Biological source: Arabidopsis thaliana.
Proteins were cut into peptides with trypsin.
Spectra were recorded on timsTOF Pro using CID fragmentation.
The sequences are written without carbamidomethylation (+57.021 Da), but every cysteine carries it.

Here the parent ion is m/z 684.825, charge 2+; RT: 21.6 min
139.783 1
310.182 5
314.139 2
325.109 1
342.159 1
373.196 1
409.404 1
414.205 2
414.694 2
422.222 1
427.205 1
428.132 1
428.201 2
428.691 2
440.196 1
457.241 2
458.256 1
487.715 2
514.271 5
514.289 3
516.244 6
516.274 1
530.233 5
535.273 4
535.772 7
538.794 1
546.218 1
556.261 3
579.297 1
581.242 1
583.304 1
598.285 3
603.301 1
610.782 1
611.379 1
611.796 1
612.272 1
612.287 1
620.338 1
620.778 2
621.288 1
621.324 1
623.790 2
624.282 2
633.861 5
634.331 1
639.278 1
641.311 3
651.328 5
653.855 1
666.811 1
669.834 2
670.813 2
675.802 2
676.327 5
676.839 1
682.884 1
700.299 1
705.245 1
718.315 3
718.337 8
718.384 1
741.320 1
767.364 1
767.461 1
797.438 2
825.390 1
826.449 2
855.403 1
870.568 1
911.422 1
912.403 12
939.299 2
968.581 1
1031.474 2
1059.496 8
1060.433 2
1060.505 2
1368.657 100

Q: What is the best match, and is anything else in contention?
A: SPDRFDHGFYK
ID confidence: near certain

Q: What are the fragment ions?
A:
912.403 → b8
530.233 → b9^2
310.182 → y2
514.271 → y4
651.328 → y5
535.273 → y8^2
718.315 → b6
641.311 → y10^2
457.241 → y3
428.201 → b7^2
675.802 → precursor-H2O^2
700.299 → b6-H2O
603.301 → b5

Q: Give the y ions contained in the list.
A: y2, y3, y4, y5, y8 and y10.

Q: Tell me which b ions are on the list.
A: b5, b6, b7, b8 and b9.

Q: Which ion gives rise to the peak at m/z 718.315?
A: The ion at m/z 718.315 is b6, corresponding to the first 6 residues (SPDRFD), charge 1+.